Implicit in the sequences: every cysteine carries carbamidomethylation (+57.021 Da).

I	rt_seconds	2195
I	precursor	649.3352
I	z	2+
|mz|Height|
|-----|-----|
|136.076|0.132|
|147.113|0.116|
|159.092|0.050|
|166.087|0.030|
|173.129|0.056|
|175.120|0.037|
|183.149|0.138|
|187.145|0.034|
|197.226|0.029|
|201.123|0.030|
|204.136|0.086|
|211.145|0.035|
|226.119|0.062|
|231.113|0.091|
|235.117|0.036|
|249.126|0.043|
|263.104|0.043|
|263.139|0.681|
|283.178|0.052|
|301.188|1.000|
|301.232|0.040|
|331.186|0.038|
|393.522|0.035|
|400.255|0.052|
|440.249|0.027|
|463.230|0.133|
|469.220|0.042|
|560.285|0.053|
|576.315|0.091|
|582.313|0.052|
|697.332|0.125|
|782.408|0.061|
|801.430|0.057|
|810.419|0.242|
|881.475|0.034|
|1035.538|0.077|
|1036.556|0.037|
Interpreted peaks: 166.087 -> y1, 263.139 -> y2, 469.220 -> b4, 582.313 -> b5, 697.332 -> b6, 810.419 -> b7, 1035.538 -> b9, 463.230 -> internal-PHLD, 576.315 -> internal-PHLDI, 136.076 -> immonium Y
ID: YAPHLDIPQPF
P(correct): 99%
Mods: none
Chemical formula: C63H88N14O16
Calculated mass: 1296.6503 Da
Precursor mass error: +4.3 ppm
Explained intensity: 40%
Precursor neutral mass: 1296.656 Da
Stretches of unproven order: Y1-H4, P8-Q9

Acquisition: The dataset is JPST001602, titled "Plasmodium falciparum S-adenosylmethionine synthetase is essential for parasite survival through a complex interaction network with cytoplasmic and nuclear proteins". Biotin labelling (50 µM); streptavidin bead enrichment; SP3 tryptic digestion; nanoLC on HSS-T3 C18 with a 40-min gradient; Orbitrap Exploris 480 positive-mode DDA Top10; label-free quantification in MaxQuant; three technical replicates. Sample conditions: organism: Plasmodium falciparum; strain: NF54; extract: streptavidin pull-down of biotinylated proteins; method: nanoLC-MS/MS Orbitrap Exploris 480 DDA positive mode. The enzyme used for digestion was trypsin. The spectra were recorded with HCD fragmentation.